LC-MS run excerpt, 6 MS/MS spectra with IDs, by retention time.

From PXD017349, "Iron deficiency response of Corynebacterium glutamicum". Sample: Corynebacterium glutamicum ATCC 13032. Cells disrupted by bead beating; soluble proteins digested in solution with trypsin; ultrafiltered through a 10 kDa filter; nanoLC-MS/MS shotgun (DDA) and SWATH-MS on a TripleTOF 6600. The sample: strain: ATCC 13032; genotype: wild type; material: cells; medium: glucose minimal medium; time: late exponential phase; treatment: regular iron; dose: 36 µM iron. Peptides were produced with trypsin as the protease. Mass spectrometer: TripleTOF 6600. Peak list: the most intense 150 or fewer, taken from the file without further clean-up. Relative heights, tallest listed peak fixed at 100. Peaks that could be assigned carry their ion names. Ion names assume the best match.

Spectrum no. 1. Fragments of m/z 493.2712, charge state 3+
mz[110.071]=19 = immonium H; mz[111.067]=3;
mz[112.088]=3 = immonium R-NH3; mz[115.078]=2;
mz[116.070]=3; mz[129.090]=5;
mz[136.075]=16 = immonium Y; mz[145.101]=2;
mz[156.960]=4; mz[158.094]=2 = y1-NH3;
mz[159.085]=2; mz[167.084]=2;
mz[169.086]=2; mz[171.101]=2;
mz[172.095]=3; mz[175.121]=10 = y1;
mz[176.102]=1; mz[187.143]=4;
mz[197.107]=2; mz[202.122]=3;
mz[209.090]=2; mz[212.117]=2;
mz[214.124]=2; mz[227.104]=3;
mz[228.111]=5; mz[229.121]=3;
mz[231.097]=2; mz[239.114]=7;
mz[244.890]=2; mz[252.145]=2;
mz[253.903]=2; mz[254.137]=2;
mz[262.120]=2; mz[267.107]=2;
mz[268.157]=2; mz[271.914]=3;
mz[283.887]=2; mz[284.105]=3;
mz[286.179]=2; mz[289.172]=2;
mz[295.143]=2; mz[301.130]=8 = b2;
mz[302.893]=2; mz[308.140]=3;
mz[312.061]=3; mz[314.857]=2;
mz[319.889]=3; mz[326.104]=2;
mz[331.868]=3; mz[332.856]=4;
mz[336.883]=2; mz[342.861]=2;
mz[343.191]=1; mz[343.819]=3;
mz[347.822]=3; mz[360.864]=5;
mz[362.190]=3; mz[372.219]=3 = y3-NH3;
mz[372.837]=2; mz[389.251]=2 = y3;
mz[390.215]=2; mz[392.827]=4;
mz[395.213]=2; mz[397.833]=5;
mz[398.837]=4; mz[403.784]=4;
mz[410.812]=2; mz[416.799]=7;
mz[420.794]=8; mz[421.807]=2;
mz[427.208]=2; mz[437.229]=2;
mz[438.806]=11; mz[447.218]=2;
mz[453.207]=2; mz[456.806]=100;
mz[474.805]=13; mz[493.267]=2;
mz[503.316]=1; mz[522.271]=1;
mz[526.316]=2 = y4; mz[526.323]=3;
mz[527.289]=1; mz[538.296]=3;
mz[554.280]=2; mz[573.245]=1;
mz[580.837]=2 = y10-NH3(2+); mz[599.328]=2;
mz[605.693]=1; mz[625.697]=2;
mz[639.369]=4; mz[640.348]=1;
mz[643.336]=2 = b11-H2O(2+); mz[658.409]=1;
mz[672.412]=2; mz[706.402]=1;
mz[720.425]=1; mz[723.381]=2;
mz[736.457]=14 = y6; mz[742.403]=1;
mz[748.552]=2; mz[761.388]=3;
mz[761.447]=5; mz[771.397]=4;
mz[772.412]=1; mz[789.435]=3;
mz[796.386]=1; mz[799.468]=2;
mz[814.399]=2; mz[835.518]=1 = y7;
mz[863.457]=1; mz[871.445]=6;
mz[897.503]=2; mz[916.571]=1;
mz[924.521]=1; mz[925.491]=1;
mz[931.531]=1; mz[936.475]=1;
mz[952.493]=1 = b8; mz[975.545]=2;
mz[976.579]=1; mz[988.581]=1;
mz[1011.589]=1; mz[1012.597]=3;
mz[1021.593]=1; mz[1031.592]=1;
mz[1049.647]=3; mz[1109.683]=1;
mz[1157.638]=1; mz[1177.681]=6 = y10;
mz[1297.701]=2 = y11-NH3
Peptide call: YHEGRVPLHTLR, probable, 90%
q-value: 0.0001
Taxon: Corynebacterium glutamicum
Residues whose order the peaks leave open: Y1-H2, E3-R5, P7-L8, T10-L11

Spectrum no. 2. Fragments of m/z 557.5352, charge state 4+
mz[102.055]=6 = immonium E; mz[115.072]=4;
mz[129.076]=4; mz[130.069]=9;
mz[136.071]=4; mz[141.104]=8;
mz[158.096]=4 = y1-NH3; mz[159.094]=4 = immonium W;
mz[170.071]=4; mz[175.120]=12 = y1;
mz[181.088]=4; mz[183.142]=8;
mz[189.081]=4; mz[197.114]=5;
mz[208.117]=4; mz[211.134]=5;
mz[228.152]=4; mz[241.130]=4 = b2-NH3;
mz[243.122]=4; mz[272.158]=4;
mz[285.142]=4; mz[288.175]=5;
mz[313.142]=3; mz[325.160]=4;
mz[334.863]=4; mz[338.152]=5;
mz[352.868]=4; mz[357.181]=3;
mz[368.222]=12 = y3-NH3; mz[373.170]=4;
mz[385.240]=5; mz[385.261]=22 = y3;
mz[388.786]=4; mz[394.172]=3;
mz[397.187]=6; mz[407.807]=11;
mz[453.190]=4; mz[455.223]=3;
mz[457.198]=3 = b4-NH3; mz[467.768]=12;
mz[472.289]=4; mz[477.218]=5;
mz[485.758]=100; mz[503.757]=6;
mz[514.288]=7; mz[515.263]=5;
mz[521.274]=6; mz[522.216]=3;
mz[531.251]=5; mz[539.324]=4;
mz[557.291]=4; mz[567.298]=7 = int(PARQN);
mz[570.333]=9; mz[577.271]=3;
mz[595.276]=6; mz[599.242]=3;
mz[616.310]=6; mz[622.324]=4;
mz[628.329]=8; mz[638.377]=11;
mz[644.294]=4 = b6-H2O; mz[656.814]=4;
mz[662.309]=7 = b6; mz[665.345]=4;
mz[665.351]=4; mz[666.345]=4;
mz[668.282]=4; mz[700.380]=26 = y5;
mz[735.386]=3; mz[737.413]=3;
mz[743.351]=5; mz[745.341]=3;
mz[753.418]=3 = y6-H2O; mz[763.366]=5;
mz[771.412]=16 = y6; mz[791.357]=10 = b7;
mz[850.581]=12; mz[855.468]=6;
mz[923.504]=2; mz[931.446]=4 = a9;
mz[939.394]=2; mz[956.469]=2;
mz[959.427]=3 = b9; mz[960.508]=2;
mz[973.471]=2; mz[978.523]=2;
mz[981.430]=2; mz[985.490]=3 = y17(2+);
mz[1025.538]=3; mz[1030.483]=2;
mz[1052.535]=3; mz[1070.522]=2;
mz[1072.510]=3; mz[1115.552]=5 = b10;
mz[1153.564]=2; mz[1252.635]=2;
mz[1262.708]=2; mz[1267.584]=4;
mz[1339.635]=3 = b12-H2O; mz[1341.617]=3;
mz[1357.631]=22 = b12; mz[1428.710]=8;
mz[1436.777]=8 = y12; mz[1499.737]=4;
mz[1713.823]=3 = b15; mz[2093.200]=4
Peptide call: TRDTTSEPARQNVAWEPIR, secure, 99%
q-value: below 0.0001
Taxon: Corynebacterium glutamicum
Residues whose order the peaks leave open: T1-R2, D3-S6, P8-A9, Q11-N12, P17-I18

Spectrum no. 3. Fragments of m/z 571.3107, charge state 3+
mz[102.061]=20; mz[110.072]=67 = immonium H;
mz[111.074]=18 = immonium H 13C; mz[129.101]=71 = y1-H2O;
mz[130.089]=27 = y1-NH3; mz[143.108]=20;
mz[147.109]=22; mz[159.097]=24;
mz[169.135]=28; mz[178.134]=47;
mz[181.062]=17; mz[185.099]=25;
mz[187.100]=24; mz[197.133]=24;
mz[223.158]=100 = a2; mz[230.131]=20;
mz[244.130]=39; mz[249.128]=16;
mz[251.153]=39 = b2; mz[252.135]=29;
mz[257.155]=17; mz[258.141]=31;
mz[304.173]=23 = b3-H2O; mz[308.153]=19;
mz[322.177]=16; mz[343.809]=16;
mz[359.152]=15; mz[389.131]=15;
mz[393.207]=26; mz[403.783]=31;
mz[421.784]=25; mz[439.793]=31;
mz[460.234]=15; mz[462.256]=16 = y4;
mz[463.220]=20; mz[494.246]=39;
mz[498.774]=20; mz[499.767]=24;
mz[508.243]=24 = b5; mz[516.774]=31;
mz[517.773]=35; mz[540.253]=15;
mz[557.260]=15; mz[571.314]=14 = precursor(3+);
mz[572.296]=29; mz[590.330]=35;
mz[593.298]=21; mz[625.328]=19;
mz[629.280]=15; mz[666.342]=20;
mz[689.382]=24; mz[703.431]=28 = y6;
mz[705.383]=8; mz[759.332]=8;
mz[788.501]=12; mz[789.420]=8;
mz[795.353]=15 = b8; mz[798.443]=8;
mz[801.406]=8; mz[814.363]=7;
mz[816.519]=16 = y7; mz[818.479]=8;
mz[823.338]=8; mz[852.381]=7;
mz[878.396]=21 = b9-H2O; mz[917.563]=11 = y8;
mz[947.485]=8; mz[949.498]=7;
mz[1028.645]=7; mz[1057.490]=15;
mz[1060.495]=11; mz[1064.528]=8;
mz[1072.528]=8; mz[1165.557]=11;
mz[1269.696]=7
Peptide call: HIAADGTETILKDSLK, probable, 90%
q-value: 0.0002
Taxon: Corynebacterium glutamicum
Residues whose order the peaks leave open: H1-I2, A3-D5, G6-E8, L11-K12, D13-K16

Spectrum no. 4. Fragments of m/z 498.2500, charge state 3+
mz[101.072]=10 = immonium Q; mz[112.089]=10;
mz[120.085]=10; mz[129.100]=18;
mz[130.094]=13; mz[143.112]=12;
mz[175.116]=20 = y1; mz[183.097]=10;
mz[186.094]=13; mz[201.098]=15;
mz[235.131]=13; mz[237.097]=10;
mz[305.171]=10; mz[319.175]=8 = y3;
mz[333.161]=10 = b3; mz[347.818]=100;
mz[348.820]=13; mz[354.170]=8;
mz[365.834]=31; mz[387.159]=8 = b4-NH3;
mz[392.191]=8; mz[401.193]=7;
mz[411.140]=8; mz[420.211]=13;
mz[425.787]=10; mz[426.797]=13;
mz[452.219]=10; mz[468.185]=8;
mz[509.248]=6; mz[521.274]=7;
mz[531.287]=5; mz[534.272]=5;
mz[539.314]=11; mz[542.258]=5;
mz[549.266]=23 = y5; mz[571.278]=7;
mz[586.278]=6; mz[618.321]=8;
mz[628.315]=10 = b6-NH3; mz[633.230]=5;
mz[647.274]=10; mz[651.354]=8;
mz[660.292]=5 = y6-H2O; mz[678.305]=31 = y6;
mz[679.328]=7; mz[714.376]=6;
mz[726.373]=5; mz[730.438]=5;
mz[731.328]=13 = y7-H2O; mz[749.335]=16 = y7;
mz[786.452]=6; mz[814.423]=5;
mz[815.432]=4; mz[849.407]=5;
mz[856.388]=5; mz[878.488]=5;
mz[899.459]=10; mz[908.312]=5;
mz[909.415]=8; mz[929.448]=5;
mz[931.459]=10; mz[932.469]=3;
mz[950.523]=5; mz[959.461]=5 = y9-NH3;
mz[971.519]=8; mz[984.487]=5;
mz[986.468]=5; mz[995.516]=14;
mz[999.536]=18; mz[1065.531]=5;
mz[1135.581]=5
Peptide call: ANFALQVAEETSGR, probable, 90%
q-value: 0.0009
Taxon: Corynebacterium glutamicum
Residues whose order the peaks leave open: A1-F3, A4-V7, E10-T11, S12-G13

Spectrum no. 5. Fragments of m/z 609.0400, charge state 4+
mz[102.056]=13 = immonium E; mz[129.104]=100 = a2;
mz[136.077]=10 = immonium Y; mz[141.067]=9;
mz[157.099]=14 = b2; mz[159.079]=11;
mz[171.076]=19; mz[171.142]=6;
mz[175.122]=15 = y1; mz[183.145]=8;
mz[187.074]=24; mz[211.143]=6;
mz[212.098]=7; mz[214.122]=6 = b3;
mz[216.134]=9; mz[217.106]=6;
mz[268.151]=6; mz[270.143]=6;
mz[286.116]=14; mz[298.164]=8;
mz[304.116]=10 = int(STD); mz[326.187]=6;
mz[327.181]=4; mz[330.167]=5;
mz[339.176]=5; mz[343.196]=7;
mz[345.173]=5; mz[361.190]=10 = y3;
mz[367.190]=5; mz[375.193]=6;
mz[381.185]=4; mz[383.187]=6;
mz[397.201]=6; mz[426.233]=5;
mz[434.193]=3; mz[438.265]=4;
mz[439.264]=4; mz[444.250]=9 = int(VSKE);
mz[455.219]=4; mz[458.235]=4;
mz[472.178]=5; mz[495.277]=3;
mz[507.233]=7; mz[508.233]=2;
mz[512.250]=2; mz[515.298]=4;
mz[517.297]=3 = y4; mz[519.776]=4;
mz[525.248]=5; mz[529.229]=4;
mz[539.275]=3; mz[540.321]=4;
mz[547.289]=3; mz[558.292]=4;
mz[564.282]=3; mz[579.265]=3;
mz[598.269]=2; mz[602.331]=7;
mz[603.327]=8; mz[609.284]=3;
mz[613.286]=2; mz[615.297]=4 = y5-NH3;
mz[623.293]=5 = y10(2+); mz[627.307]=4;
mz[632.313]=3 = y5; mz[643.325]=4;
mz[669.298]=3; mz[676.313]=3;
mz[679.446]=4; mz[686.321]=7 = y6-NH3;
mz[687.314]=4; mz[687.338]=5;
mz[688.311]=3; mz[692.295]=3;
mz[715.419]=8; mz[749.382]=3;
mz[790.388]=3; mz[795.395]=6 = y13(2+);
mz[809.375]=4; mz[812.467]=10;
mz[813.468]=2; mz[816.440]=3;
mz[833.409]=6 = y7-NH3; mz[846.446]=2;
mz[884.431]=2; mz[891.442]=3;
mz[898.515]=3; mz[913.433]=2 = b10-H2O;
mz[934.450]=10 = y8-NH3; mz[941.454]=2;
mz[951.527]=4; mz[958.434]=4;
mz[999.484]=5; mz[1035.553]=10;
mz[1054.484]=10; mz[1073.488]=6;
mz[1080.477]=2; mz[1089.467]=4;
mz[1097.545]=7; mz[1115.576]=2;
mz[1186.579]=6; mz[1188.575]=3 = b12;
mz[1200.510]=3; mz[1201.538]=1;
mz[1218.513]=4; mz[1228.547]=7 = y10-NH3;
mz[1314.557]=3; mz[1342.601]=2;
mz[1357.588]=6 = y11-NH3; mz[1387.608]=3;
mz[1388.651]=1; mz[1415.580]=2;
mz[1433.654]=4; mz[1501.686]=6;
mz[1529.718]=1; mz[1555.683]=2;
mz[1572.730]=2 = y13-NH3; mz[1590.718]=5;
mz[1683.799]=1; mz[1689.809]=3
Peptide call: GVGESTDVVSKEMYTFADRGER, probable, 90%
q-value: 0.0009
Taxon: Corynebacterium glutamicum
Residues whose order the peaks leave open: G1-V2, E4-V9, S10-E12, M13-A17, G20-E21

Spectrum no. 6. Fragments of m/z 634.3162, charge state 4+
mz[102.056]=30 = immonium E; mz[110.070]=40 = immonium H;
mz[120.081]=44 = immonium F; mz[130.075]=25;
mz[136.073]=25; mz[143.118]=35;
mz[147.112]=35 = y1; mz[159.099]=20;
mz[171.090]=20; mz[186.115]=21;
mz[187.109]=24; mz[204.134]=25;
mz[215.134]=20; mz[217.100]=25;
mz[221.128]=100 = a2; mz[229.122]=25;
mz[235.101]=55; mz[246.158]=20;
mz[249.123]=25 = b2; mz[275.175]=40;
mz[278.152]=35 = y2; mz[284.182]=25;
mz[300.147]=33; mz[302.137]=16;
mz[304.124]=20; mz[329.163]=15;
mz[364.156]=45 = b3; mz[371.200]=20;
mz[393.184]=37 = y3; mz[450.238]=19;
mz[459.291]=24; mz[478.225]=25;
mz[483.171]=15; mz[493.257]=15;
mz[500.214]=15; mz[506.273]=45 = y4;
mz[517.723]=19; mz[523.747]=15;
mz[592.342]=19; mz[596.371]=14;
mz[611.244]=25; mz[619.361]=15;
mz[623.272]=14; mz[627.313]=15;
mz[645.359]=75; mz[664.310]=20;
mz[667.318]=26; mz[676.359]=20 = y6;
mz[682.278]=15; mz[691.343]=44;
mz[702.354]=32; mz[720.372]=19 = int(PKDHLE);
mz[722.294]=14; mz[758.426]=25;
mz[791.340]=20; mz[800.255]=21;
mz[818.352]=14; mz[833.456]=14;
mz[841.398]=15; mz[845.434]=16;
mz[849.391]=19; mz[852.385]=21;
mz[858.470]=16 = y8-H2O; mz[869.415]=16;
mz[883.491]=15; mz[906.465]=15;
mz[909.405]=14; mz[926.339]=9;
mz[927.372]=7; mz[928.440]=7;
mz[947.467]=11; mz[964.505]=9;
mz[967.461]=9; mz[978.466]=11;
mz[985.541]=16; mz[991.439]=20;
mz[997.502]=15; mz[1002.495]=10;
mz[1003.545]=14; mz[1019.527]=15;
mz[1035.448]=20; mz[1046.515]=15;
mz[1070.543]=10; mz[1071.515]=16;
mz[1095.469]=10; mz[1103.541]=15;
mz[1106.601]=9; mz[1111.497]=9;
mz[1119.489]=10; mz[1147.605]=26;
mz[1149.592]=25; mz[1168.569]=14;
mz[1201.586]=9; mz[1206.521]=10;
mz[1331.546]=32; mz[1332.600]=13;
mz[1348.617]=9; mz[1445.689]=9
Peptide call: TFDFEPKDHLELGESLGLIDMK, probable, 90%
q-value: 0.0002
Taxon: Corynebacterium glutamicum
Residues whose order the peaks leave open: T1-F2, F4-L16, G17-L18